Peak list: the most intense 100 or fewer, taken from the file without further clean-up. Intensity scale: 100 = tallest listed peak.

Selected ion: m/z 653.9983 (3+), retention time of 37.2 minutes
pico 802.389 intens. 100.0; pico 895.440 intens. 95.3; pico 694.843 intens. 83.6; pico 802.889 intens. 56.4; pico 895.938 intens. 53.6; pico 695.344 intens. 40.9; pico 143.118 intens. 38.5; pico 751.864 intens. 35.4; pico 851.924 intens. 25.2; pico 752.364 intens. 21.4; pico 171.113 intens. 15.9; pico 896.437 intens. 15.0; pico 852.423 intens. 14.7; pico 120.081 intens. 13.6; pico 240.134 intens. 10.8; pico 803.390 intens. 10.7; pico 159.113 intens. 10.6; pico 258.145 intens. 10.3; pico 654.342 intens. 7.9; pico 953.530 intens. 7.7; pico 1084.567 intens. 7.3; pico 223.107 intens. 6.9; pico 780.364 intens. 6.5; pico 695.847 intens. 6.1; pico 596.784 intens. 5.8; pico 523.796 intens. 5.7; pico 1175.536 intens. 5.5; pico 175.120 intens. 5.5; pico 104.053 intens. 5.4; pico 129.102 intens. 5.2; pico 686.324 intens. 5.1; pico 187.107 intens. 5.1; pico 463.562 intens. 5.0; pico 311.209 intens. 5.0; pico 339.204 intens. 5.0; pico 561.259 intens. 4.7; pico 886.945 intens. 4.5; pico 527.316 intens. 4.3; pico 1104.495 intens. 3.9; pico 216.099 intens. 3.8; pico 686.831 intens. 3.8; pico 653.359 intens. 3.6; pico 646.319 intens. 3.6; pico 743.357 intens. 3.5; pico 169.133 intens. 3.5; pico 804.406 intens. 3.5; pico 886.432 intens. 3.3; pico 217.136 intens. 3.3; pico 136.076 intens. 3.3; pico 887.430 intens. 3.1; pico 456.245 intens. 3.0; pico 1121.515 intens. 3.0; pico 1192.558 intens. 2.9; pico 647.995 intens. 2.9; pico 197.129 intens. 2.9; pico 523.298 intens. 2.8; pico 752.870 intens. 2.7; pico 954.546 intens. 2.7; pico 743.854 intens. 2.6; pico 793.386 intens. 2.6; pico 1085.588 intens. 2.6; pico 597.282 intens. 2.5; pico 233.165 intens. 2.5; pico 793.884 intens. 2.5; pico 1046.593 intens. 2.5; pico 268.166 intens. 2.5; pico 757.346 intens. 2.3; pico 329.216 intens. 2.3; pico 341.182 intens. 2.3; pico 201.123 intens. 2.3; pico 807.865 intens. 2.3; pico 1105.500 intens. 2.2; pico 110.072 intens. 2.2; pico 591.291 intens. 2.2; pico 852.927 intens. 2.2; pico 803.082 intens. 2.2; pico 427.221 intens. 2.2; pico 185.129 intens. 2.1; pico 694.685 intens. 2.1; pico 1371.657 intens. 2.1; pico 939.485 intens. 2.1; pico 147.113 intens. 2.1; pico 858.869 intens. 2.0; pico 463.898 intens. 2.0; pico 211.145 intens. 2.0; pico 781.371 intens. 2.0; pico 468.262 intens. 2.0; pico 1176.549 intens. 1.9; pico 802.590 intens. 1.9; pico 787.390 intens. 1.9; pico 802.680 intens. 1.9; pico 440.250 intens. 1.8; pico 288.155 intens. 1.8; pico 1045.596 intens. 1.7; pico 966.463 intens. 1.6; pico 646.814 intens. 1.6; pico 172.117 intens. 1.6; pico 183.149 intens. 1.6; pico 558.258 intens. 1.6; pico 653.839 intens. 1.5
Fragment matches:
y1 +R: 175.120
y5: 804.406
y8 +GME: 1121.515
y8 2+: 561.259
y9 +A: 1192.558
y9 2+: 596.784
y10 2+ +V: 646.319
y11 2+ +P: 694.843
y12 2+ +N: 751.864
y13 2+ +T: 802.389
y14 2+ +V: 851.924
y15 2+ +S: 895.440
b2 +GL: 171.113
b3 +S: 258.145
y5-NH3: 787.390
y8-NH3: 1104.495
y9-NH3: 1175.536
y11-NH3: 1371.657
y11-NH3 2+: 686.324
y12-NH3 2+: 743.357
y13-H2O 2+: 793.386
y15-H2O 2+: 886.432
b3-H2O: 240.134
b4-H2O: 339.204
b5-H2O: 440.250
a2: 143.118
prec-H2O 3+: 647.995
int SV-CO: 159.113
int PV-CO: 169.133
int SV: 187.107
int PV: 197.129
int LS: 201.123
int TN: 216.099
int PVA: 268.166
int SVT: 288.155
Imm-M: 104.053
Imm-F: 120.081
Imm-Y: 136.076
b2 13C: 172.117
y9 2+ 13C: 597.282
y11-NH3 2+ 13C: 686.831
y11 2+ 13C: 695.344
y11 2+ 13C2: 695.847
y12-NH3 2+ 13C: 743.854
y12 2+ 13C: 752.364
y12 2+ 13C2: 752.870
y13-H2O 2+ 13C: 793.884
y13 2+ 13C: 802.889
y13 2+ 13C2: 803.390
y14 2+ 13C: 852.423
y14 2+ 13C2: 852.927
y15 2+ 13C: 895.938
y15 2+ 13C2: 896.437
y8-NH3 13C: 1105.500
y9-NH3 13C: 1176.549
Putative peptide: GLSVTNPVAGMEYFYRR [confident, 99%]
PTMs: none; Molecular formula: C88H134N24O25S; Monoisotopic mass: 1958.9673 Da; Matched intensity: 85%; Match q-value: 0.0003; Source protein: Two component regulator three Y domain-containing protein (Celly_0238, F0RH35); Position in protein: 2221-2237

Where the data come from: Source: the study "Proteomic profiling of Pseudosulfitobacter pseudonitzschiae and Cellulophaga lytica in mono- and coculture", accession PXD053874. Organisms in this study: Cellulophaga lytica and Pseudosulfitobacter pseudonitzschiae. Conditions of this sample: material: cells from agar colonies; medium: RMAR agar (1.2% agar). enzyme=trypsin. Spectra from Orbitrap Exploris 480, fragmentation method HCD.